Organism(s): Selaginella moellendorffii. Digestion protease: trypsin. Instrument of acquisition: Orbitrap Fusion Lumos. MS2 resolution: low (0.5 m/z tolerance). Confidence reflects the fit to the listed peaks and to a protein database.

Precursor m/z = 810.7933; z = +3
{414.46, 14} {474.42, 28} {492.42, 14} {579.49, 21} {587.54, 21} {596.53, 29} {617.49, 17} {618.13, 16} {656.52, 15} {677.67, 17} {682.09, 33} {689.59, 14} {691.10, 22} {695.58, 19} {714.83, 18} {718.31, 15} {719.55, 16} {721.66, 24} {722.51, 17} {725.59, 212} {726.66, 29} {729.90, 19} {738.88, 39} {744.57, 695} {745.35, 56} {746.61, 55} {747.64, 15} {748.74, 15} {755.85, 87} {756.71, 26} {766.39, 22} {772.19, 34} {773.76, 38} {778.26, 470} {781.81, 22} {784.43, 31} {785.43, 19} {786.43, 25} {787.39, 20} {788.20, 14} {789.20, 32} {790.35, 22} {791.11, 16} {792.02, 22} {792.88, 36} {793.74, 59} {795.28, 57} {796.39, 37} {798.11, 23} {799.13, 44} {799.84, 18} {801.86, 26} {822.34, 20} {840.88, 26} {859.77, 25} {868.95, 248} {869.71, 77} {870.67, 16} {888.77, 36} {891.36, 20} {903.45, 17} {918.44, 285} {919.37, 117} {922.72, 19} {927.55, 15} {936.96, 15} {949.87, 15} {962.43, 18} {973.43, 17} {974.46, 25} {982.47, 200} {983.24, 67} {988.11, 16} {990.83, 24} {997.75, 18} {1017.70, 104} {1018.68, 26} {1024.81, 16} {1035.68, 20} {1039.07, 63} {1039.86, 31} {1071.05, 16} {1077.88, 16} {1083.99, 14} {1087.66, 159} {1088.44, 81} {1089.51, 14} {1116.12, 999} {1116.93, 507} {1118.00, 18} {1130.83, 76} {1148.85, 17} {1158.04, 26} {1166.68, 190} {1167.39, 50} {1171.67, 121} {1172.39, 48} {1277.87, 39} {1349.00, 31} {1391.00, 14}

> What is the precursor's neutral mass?
2429.358 Da, the result of (m/z minus 1.00728) times 3.

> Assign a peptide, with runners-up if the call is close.
VTGPLQVILFEGWMLGFKPLGK, 0.99

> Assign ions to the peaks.
* 596.53 = b6
* 682.09 = y12^2
* 744.57 = y20^3
* 755.85 = y13^2
* 778.26 = y21^3
* 786.43 = b14^2
* 868.95 = y15^2
* 918.44 = y16^2
* 982.47 = y17^2
* 1116.12 = y20^2

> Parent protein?
Phosphoribulokinase/uridine kinase domain-containing protein (SELMODRAFT_97903, D8RPL1), residues 208 to 229; the same sequence is also encoded elsewhere (other genes: 1).

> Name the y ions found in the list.
y12, y13, y15, y16, y17, y20 and y21.

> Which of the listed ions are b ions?
b6 and b14.